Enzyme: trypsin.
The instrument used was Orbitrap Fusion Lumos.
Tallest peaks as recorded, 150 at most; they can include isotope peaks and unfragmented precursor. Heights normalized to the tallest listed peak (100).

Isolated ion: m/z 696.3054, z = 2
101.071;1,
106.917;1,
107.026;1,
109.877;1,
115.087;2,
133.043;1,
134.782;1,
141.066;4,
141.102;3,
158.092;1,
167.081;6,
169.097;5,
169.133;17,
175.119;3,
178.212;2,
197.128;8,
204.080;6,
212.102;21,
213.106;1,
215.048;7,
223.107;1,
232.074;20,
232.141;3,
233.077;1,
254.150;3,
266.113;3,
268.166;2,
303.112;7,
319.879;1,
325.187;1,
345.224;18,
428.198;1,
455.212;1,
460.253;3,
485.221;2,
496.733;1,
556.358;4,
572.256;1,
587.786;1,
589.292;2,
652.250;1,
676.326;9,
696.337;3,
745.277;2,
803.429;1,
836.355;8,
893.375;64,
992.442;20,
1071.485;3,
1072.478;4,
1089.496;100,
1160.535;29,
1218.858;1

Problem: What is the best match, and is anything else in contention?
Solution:
* AC[Carbamidomethyl]APVGC[Carbamidomethyl]SEDLGR	confident, 99%

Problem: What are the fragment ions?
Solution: imm. C(cam) at 133.04 | internal AP-CO at 141.10 | y1-NH3+ at 158.09 | internal AP at 169.10 | internal PV-CO at 169.13 | y1+ at 175.12 | internal PV at 197.13 | a2+ at 204.08 | b2+ at 232.07 | y2+ at 232.14 | b2+ M+1 at 233.08 | internal PVG at 254.15 | internal APV at 268.17 | b3+ at 303.11 | internal APVG at 325.19 | y3+ at 345.22 | internal C[Carbamidomethyl]APV at 428.20 | y4+ at 460.25 | y11-NH3++ at 572.26 | y5+ at 589.29 | y6+ at 676.33 | y7+ at 836.36 | y8+ at 893.38 | y9+ at 992.44 | y10-H2O+ at 1071.49 | y10-NH3+ at 1072.48 | y10+ at 1089.50 | y11+ at 1160.54

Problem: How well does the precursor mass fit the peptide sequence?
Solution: The calculated m/z equals 696.3057; accordingly, the error equals -0.5 ppm.

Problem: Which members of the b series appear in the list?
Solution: b2 and b3.

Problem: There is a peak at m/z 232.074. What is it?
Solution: m/z 232.074 corresponds to b2+, i.e. the first 2 residues (AC), charge 1+.